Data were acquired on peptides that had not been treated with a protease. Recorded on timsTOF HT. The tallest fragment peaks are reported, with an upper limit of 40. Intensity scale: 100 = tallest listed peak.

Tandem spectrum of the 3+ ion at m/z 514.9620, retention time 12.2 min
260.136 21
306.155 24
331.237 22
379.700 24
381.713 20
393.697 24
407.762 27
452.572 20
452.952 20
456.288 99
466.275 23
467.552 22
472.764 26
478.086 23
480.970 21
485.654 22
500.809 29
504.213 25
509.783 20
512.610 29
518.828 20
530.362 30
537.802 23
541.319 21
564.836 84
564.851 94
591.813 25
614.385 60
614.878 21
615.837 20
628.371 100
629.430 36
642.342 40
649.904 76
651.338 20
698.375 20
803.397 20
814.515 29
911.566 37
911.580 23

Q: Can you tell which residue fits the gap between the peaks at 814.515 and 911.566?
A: Difference 97.051, in line with proline (P) (residue mass 97.053).

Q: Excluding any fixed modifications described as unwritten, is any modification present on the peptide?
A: Negative.

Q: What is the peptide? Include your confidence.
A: TWKSEPGQVKAAIK
Chance of being right: 0.99

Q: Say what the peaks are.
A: y(3) (331.237), y(5) (530.362), y(6) (629.430), y(8) (814.515), y(8) 2+ (407.762), y(9) (911.566), y(9) 2+ (456.288), y(12) 2+ (628.371), b(7) 2+ (393.697), b(12) 2+ (642.342), a(2) (260.136)